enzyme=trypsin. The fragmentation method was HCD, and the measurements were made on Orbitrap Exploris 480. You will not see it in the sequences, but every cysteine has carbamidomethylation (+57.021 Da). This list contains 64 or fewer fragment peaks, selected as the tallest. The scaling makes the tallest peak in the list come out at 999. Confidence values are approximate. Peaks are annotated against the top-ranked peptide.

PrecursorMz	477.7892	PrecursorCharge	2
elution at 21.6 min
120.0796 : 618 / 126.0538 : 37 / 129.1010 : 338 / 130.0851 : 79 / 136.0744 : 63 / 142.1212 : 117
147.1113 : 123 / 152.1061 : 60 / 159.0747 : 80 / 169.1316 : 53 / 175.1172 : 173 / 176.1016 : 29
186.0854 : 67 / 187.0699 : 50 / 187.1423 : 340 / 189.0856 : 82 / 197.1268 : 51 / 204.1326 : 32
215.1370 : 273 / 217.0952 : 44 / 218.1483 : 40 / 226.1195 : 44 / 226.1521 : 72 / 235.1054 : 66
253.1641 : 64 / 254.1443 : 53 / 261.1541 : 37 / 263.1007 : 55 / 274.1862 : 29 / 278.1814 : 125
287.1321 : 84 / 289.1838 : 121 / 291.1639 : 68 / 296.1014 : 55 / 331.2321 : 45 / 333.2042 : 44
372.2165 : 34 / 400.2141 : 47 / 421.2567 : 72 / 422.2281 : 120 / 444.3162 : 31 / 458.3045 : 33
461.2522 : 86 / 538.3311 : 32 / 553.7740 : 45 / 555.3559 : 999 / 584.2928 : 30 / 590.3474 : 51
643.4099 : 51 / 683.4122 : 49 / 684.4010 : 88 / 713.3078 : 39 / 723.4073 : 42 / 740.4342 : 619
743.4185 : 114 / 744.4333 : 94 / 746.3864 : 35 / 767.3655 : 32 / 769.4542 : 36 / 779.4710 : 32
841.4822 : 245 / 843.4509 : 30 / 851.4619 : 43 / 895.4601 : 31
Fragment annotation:
mz,ion
175.1172,y1
274.1862,y2
458.3045,y4
555.3559,y5
278.1814,y5(2+)
683.4122,y6
740.4342,y7
841.4822,y8
215.1370,b2
400.2141,b4
538.3311,y5-NH3
723.4073,y7-NH3
197.1268,b2-H2O
254.1443,b3-H2O
187.1423,a2
159.0747,internal TG
186.0854,internal GQ
287.1321,internal TGQ
Ranking:
1. LTGQPALVR | 0.99
Modified residues: none
Calculated monoisotopic mass: 953.5658 Da
Mass error: -2.1 ppm
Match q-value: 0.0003
Neutral mass: 953.564 Da